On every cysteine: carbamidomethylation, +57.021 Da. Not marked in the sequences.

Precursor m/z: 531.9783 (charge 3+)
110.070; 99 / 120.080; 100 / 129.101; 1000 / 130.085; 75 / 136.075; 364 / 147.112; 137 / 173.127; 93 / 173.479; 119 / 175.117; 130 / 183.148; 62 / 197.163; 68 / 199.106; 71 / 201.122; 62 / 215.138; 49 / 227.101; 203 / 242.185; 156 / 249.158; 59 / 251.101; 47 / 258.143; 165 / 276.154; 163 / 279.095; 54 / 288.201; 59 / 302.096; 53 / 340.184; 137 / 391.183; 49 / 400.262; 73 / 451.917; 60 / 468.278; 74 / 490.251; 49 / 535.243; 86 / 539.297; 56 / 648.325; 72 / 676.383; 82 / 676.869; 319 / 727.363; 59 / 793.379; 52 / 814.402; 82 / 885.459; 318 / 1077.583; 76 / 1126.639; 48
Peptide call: KLPELKPGQIVDEK (99%)
Modified residues: none
Precursor mass error: -0.4 ppm
Backbone bonds with an ion: 7 of 13
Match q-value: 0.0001
Observed mass: 1592.913 Da
Order taken from the database: K1-L2, P3-E4, L5-K6, P7-I10
Explained peaks:
110.070; 99 "?" / 120.080; 100 "?" / 129.101; 1000 "y1-H2O+" / 130.085; 75 "y1-NH3+" / 136.075; 364 "?" / 147.112; 137 "y1+" / 173.127; 93 "?" / 173.479; 119 "?" / 175.117; 130 "?" / 183.148; 62 "?" / 197.163; 68 "?" / 199.106; 71 "?" / 201.122; 62 "?" / 215.138; 49 "?" / 227.101; 203 "?" / 242.185; 156 "b2+" / 249.158; 59 "?" / 251.101; 47 "?" / 258.143; 165 "y2-H2O+" / 276.154; 163 "y2+" / 279.095; 54 "?" / 288.201; 59 "?" / 302.096; 53 "?" / 340.184; 137 "internal LPE" / 391.183; 49 "y3+" / 400.262; 73 "?" / 451.917; 60 "?" / 468.278; 74 "b4+" / 490.251; 49 "y4+" / 535.243; 86 "?" / 539.297; 56 "?" / 648.325; 72 "?" / 676.383; 82 "?" / 676.869; 319 "y12++" / 727.363; 59 "?" / 793.379; 52 "?" / 814.402; 82 "?" / 885.459; 318 "y8+" / 1077.583; 76 "?" / 1126.639; 48 "y10+"

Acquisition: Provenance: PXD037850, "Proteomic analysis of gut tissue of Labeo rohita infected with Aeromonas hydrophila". The sample was prepared from Labeo rohita. Recorded for this sample: material: intestine tissue; treatment: vehicle (PBS injection); time: 48 hours post infection. For digestion, trypsin was used. Acquisition details: instrument Orbitrap Fusion, fragmentation HCD.